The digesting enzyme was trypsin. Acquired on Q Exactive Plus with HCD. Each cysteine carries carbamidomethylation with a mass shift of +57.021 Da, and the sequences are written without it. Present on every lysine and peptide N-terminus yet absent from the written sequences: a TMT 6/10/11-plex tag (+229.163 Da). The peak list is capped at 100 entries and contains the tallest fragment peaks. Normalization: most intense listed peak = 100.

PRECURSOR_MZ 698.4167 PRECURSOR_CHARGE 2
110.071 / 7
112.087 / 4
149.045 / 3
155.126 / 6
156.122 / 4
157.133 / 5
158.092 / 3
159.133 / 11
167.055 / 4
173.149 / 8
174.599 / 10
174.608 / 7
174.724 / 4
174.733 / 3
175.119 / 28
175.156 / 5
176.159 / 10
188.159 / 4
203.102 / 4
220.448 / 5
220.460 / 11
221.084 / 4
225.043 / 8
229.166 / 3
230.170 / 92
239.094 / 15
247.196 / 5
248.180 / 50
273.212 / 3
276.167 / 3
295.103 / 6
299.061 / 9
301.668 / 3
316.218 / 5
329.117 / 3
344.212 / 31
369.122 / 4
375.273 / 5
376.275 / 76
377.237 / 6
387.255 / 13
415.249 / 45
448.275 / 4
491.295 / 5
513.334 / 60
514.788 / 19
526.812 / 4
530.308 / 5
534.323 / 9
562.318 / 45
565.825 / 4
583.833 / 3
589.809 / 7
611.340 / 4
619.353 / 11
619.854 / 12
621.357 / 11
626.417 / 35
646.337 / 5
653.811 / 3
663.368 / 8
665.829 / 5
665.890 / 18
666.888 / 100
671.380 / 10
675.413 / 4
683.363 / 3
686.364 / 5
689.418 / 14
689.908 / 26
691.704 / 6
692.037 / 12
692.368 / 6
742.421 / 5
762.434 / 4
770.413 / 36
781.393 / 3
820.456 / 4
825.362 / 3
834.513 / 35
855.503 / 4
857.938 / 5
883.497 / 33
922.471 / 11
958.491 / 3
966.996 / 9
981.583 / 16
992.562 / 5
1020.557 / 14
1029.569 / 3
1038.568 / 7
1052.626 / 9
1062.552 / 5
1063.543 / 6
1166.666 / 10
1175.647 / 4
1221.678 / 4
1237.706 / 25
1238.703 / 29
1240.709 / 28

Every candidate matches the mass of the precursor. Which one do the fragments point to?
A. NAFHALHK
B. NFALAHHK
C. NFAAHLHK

Choose A, NAFHALHK.

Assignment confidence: almost certain, 99%
Explained peaks: 110.07 -> Imm-H, 230.17 -> intact tag, 316.22 -> a1, 344.21 -> b1, 376.28 -> y1, 387.26 -> a2, 415.25 -> b2, 491.30 -> y6²⁺, 513.33 -> y2, 526.81 -> y7²⁺, 534.32 -> a3, 562.32 -> b3, 626.42 -> y3, 689.91 -> p-NH3²⁺, 742.42 -> a5, 770.41 -> b5, 834.51 -> y5, 855.50 -> a6, 883.50 -> b6, 981.58 -> y6, 992.56 -> a7, 1020.56 -> b7, 1052.63 -> y7